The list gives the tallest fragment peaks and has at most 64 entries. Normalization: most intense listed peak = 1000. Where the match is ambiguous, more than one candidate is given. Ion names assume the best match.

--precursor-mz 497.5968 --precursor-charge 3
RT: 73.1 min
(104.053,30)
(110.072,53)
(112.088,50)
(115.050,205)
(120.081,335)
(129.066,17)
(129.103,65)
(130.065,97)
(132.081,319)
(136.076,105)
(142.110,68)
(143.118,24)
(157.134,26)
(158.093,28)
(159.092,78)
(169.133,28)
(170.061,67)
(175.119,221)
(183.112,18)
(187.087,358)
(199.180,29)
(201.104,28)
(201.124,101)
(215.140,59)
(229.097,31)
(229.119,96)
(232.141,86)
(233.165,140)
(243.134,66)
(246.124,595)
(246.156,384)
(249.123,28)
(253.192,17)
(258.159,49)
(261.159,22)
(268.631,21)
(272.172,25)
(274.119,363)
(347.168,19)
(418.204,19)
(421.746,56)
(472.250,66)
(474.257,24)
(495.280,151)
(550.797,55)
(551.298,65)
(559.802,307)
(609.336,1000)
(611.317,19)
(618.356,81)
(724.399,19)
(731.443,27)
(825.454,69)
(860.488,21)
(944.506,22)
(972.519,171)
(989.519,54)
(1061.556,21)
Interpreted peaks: 175.119: y1, 246.156: y2, 472.250: y4, 421.746: y7++, 495.280: y8++, 559.802: y9++, 609.336: y10++, 274.119: b2, 158.093: y1-NH3, 825.454: y7-NH3, 972.519: y8-NH3, 550.797: y9-H2O++, 246.124: a2, 201.124: internal VE-CO, 215.140: internal TL, 229.119: internal VE, 249.123: internal FT, 112.088: R-NH3 immonium, 120.081: F immonium, 159.092: W immonium, 551.298: y9-H2O++ M+1
What it could be:
1) SWVEFTLRPEAR, probability 0.99
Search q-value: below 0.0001 | Protein: Extracellular solute-binding protein, family 5 (Pden_0931, A1B0J8) | Residues: 126-137 | Residues whose order the peaks leave open: S1-W2, T6-R8, P9-E10

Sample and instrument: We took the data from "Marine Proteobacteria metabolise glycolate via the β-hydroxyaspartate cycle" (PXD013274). organism=Paracoccus denitrificans PD1222. The proteins underwent trypsin digestion. Instrument | Q Exactive.